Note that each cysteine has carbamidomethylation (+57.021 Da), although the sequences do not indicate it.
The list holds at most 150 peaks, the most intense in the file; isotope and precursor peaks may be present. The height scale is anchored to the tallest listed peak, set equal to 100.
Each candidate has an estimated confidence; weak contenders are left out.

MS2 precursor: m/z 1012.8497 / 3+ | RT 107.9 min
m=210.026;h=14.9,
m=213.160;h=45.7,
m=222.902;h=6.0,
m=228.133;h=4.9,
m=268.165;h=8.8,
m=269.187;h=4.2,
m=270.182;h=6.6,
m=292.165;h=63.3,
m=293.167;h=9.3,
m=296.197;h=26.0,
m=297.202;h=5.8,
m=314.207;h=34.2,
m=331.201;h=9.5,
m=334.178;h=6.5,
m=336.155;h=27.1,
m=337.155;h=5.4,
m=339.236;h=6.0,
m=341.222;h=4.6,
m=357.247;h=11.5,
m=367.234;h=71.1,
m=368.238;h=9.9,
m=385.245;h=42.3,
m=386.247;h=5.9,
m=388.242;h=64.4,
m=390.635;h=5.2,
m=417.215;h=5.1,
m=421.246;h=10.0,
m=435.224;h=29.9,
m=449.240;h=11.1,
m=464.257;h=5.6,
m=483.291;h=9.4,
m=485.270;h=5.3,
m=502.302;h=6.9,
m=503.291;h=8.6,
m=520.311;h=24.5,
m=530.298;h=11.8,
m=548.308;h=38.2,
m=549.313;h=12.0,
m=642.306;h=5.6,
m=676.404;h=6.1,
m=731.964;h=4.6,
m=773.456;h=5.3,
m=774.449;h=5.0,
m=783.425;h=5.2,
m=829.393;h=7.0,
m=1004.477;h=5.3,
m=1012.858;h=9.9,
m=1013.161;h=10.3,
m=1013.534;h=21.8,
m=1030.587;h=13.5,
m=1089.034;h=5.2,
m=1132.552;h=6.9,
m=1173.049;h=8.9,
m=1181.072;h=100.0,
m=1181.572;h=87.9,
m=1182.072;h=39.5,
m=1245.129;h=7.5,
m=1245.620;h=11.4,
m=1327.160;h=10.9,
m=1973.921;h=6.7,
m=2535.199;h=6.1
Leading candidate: VLTAYKPSGLPCYAASQVNAVAASGGDGRR (highly likely)
PTMs: only the fixed ones
Chemical formula: C130H210N40O42S
Precursor error: +0.8 ppm
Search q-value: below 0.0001
Taxon: Leishmania tarentolae
Observed mass: 3035.527 Da
Order taken from the database: V1-L2, G9-L10, P11-D27, G28-R30
Assigned peaks:
y3 388.242
y22++ 1089.034
y23++ 1132.552
y24++ 1181.072
y25++ 1245.129
b2 213.160
b3 314.207
b4 385.245
b5 548.308
b6 676.404
b7 773.456
b10 1030.587
y9-NH3 829.393
b3-H2O 296.197
b4-H2O 367.234
b5-H2O 530.298
a4 357.247
a5 520.311
int(QV) 228.133
int(GLP) 268.165
int(YK) 292.165
int(TAY) 336.155
int(LTAY) 449.240
int(YK) 13C 293.167
b3-H2O 13C 297.202
int(TAY) 13C 337.155
b4-H2O 13C 368.238
b4 13C 386.247
b5 13C 549.313
y24++ 13C 1181.572
y24++ 13C2 1182.072
y25++ 13C 1245.620

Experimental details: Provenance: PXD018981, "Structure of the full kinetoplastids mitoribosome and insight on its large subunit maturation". Species listed for the study: Leishmania tarentolae and Trypanosoma cruzi cruzi. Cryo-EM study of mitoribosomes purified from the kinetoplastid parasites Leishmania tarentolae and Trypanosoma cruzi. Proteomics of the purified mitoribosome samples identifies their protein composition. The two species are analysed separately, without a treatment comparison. Digestion protease: trypsin. Acquired on Q Exactive with HCD.